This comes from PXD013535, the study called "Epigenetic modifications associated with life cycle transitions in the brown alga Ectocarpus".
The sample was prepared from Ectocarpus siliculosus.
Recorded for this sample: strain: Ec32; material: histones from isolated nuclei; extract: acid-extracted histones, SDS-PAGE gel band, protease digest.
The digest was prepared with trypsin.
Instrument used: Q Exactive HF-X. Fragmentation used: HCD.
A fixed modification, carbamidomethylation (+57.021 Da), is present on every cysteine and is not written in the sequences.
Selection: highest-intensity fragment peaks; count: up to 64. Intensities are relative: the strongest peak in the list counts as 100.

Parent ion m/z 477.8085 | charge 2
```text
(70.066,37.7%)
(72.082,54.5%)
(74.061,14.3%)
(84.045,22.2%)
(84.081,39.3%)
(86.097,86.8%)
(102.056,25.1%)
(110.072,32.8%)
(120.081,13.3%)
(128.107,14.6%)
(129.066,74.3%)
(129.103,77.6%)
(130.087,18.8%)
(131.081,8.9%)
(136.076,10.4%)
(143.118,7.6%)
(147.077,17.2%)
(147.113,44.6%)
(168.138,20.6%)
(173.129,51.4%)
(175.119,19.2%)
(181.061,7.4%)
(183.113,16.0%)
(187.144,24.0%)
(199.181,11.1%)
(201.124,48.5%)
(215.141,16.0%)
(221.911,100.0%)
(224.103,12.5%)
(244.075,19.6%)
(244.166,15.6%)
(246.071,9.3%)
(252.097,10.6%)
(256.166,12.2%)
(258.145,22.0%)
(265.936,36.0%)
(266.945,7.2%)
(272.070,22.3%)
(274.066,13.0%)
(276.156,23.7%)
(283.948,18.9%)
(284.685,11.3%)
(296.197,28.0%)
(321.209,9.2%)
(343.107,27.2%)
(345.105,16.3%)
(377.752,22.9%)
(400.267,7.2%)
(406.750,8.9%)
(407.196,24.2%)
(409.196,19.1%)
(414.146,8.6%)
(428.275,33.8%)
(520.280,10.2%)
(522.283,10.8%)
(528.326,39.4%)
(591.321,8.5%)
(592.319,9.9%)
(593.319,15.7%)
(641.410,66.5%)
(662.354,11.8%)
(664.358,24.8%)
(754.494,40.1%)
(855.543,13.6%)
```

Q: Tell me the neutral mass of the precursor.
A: 953.602 Da, where the mass equals 2 times (m/z − 1.00728).

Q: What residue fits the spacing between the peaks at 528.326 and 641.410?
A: Here the gap is 113.084, a match for leucine or isoleucine (L/I) with its residue mass of 113.084.

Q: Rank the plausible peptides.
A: VTILQRPK 99%

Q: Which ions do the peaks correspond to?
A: imm P 70.066; imm V 72.082; imm T 74.061; imm Q-NH3 84.045; imm K-NH3 84.081; imm L/I 86.097; y1-H2O 129.103; y1-NH3 130.087; y1 147.113; a2 173.129; b2-H2O 183.113; b2 201.124; y2 244.166; b3-H2O 296.197; y5^2+ 321.209; y6^2+ 377.752; y3 400.267; y7^2+ 428.275; y4 528.326; y5 641.410; y6 754.494; y7 855.543